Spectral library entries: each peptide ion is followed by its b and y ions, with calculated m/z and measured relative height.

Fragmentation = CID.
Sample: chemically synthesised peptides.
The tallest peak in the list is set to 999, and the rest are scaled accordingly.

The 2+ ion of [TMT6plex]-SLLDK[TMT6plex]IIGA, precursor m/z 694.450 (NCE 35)
<peaks>
317.2022  60 [b1]
430.2863  80 [b2]
508.3312  400 [b5²⁺]
543.3704  90 [b3]
564.8733  989 [b6²⁺]
621.4153  999 [b7²⁺]
649.9260  280 [b8²⁺]
658.3973  799 [b4]
730.5024  480 [y5]
845.5294  100 [y6]
958.6135  90 [y7]
1015.6552  10 [b5]
1071.6975  60 [y8]
1128.7393  20 [b6]
</peaks>

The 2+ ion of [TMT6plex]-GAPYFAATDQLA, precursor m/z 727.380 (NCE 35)
<peaks>
446.2245  59 [y4]
455.2816  176 [b3]
547.2722  176 [y5]
618.3448  999 [b4]
689.3464  176 [y7]
765.4133  352 [b5]
836.4504  470 [b6]
907.4875  705 [b7]
1008.5352  352 [b8]
1123.5621  59 [b9]
1251.6207  235 [b10]
</peaks>

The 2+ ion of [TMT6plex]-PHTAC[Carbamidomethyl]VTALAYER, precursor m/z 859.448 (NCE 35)
<peaks>
304.1616  30 [y2]
327.2230  10 [b1]
412.2191  20 [y7²⁺]
448.2365  140 [b6²⁺]
464.2819  390 [b2]
467.2249  140 [y3]
498.7603  120 [b7²⁺]
534.2789  390 [b8²⁺]
538.2620  270 [y4]
541.7686  20 [y9²⁺]
565.3296  300 [b3]
577.2872  50 [y10²⁺]
590.8209  310 [b9²⁺]
626.3395  120 [b10²⁺]
627.8110  20 [y11²⁺]
636.3667  400 [b4]
651.3461  170 [y5]
696.3405  70 [y12²⁺]
707.8712  40 [b11²⁺]
722.3832  240 [y6]
772.3925  130 [b12²⁺]
796.3973  280 [b5]
823.4308  569 [y7]
895.4658  240 [b6]
922.4993  270 [y8]
996.5134  120 [b7]
1067.5505  320 [b8]
1082.5299  789 [y9]
1153.5670  999 [y10]
1180.6346  400 [b9]
1251.6718  380 [b10]
1254.6147  749 [y11]
1391.6736  350 [y12]
1414.7350  120 [b11]
1543.7776  430 [b12]
</peaks>

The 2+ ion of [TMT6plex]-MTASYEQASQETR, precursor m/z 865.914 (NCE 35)
<peaks>
276.1666  296 [y2]
361.2107  428 [b1]
405.2092  20 [y3]
462.2584  275 [b2]
474.7227  10 [y8²⁺]
533.2955  449 [b3]
556.2543  71 [y9²⁺]
599.7704  10 [y10²⁺]
620.3275  622 [b4]
635.2889  61 [y11²⁺]
691.3369  204 [y6]
783.3909  336 [b5]
819.3955  683 [y7]
912.4334  744 [b6]
948.4381  336 [y8]
1040.4921  489 [b7]
1111.5292  948 [b8]
1198.5612  897 [b9]
1269.5706  510 [y11]
1326.6198  163 [b10]
1370.6183  999 [y12]
1455.6624  550 [b11]
1556.7100  194 [b12]
</peaks>

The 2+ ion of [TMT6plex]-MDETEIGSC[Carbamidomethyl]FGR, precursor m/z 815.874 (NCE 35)
<peaks>
361.2107  190 [b1]
379.2088  70 [y3]
476.2376  999 [b2]
539.2395  50 [y4]
578.2586  20 [y10²⁺]
605.2802  350 [b3]
626.2715  90 [y5]
683.2930  370 [y6]
706.3279  210 [b4]
796.3770  649 [y7]
835.3705  849 [b5]
925.4196  160 [y8]
948.4546  390 [b6]
1005.4760  200 [b7]
1026.4673  490 [y9]
1092.5081  110 [b8]
1155.5099  759 [y10]
1252.5387  130 [b9]
1270.5369  300 [y11]
1399.6072  50 [b10]
1456.6285  140 [b11]
</peaks>

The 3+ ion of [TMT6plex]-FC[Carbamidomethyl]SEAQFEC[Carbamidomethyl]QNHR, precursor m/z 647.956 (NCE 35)
<peaks>
312.1779  133 [y2]
357.6587  200 [y5²⁺]
377.2386  133 [b1]
426.2208  200 [y3]
495.7141  400 [y7²⁺]
537.2693  266 [b2]
554.2794  200 [y4]
559.7435  200 [y8²⁺]
595.2620  466 [y9²⁺]
624.3013  133 [b3]
714.3100  733 [y5]
753.3439  999 [b4]
783.3146  133 [y12²⁺]
824.3810  466 [b5]
843.3526  533 [y6]
884.3745  466 [b12²⁺]
952.4396  666 [b6]
990.4210  400 [y7]
1099.5081  133 [b7]
1118.4796  67 [y8]
1228.5505  67 [b8]
</peaks>

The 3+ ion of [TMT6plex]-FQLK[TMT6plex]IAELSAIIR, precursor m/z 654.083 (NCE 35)
<peaks>
377.2386  135 [b1]
401.2871  27 [y3]
472.3242  54 [y4]
488.3232  837 [b4²⁺]
505.2972  189 [b2]
544.8652  756 [b5²⁺]
559.3562  162 [y5]
580.3838  594 [b6²⁺]
618.3813  81 [b3]
671.9346  162 [y10²⁺]
672.4403  513 [y6]
701.4471  513 [b8²⁺]
728.4766  324 [y11²⁺]
744.9631  702 [b9²⁺]
780.4817  999 [b10²⁺]
792.5059  540 [y12²⁺]
801.4828  243 [y7]
837.0237  891 [b11²⁺]
872.5200  459 [y8]
893.5658  297 [b12²⁺]
985.6041  243 [y9]
</peaks>

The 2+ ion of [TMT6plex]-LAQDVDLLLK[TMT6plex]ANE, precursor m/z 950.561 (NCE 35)
<peaks>
343.2543  120 [b1]
414.2914  110 [b2]
515.3289  20 [y7²⁺]
542.3500  130 [b3]
657.3769  759 [b4]
690.3984  290 [y4]
743.9194  20 [y11²⁺]
756.4453  130 [b5]
779.4379  20 [y12²⁺]
784.4948  999 [b10²⁺]
803.4824  270 [y5]
820.0134  569 [b11²⁺]
871.4723  779 [b6]
877.0349  759 [b12²⁺]
916.5665  160 [y6]
984.5563  180 [b7]
1029.6505  509 [y7]
1097.6404  260 [b8]
1144.6775  180 [y8]
1210.7245  190 [b9]
1243.7460  390 [y9]
1358.7728  110 [y10]
1486.8314  50 [y11]
1557.8685  140 [y12]
</peaks>

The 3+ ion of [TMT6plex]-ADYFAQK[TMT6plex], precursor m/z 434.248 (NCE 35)
<peaks>
252.6708  110 [y2²⁺]
288.1894  130 [y3²⁺]
301.2073  10 [b1]
361.7236  80 [y4²⁺]
376.2757  529 [y1]
416.2343  100 [b2]
500.7687  40 [y6²⁺]
504.3343  999 [y2]
575.3714  260 [y3]
579.2976  200 [b3]
726.3660  100 [b4]
797.4031  80 [b5]
</peaks>

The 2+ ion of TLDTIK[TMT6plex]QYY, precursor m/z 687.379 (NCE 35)
<peaks>
215.1390  20 [b2]
330.1660  50 [b3]
345.1445  100 [y2]
431.2137  60 [b4]
451.2814  20 [b6²⁺]
472.2762  10 [y5²⁺]
473.2031  70 [y3]
515.3107  90 [b7²⁺]
522.8000  40 [y6²⁺]
544.2977  90 [b5]
580.3135  100 [y7²⁺]
596.8424  999 [b8²⁺]
636.8555  20 [y8²⁺]
830.4610  430 [y4]
901.5556  230 [b6]
943.5450  60 [y5]
1029.6141  180 [b7]
1044.5928  50 [y6]
1159.6196  70 [y7]
</peaks>